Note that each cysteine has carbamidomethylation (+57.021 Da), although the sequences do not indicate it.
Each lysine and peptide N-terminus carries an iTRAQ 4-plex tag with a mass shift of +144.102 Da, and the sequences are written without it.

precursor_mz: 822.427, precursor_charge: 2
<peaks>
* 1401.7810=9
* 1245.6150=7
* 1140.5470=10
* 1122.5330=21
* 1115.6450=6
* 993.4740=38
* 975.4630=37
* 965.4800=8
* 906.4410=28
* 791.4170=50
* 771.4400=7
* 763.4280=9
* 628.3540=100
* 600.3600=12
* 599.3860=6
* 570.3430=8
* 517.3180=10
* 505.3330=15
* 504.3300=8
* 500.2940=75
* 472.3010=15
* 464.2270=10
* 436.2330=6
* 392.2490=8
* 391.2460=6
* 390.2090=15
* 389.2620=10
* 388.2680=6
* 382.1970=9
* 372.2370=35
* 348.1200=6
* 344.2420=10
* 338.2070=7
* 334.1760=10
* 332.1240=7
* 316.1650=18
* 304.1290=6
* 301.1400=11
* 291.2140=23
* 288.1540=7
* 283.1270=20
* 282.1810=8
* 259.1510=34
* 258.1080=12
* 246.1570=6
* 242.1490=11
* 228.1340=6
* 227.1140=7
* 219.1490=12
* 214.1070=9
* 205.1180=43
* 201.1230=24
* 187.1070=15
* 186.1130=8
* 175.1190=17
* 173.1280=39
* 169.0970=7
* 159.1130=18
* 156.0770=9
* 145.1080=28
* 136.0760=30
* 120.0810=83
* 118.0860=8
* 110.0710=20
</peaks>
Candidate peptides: {"NIQQYN[+0.9840]SFVSLSV": "99%"}
Mods: deamidation on N6 | Share of listed intensity explained: 68% | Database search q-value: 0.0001 | Taxon: Mus musculus | Measured neutral mass: 1642.839 Da
Annotated peaks: y1 +V at 118.0860 | y2 +S at 205.1180 | b1 +N at 259.1510 | b2 +I at 372.2370 | b3 +Q at 500.2940 | b4 +Q at 628.3540 | b5 +Y at 791.4170 | b6 +N[+0.9840] at 906.4410 | b7 +S at 993.4740 | b8 +F at 1140.5470 | y2-H2O at 187.1070 | b7-H2O at 975.4630 | b8-H2O at 1122.5330 | a2 at 344.2420 | a3 at 472.3010 | a4 at 600.3600 | a7 at 965.4800 | internal-SL-CO at 173.1280 | internal-SL at 201.1230 | internal-IQ at 242.1490 | internal-SLS at 288.1540 | internal-SFV-H2O at 316.1650 | internal-SFV at 334.1760 | immonium F at 120.0810 | immonium Y at 136.0760 | intact tag at 145.1080

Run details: Sample origin: Mus musculus. Recorded for this sample: material: sperm; itraq mix: Cmtm4 knockout and wild type. The sample was digested using trypsin. The mass spectrometer was Q Exactive.